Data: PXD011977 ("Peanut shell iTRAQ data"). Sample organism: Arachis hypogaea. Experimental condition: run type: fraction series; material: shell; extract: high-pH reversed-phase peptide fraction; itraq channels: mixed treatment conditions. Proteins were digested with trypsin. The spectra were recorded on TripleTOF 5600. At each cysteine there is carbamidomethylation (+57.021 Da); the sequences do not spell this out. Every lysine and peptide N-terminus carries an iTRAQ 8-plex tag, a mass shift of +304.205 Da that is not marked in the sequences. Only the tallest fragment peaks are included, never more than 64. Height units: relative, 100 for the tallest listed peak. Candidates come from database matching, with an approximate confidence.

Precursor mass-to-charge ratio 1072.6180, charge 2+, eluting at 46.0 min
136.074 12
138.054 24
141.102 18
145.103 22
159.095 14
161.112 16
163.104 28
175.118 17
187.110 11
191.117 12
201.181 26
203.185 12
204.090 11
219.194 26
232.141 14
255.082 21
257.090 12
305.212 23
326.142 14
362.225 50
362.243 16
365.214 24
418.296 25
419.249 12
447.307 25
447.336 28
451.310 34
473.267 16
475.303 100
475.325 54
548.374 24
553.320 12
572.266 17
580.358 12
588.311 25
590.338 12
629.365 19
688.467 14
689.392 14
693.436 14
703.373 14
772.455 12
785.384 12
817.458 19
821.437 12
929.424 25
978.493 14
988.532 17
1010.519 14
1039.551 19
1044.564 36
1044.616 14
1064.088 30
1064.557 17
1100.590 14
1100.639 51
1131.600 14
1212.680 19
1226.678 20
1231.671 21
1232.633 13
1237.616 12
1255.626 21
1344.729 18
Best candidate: GIPNNLMPFVQQVAVGR (probable, 90%)
PTMs: only the fixed ones
Chemical formula: C89[13C]7H158N27[15N]O25S
Calculated monoisotopic mass: 2143.1879 Da
Intensity explained: 21%
Bond coverage: 7 of 16
Residues whose order the peaks leave open: G1-I2, P3-N5, P8-Q11, Q12-V15
Fragment annotation:
175.118  y1+
232.141  y2+
305.212  tag ion
475.325  b2+
629.365  y6+
1044.564  b7+
1064.088  precursor-NH3++
1100.639  y10+
1231.671  y11+
1344.729  y12+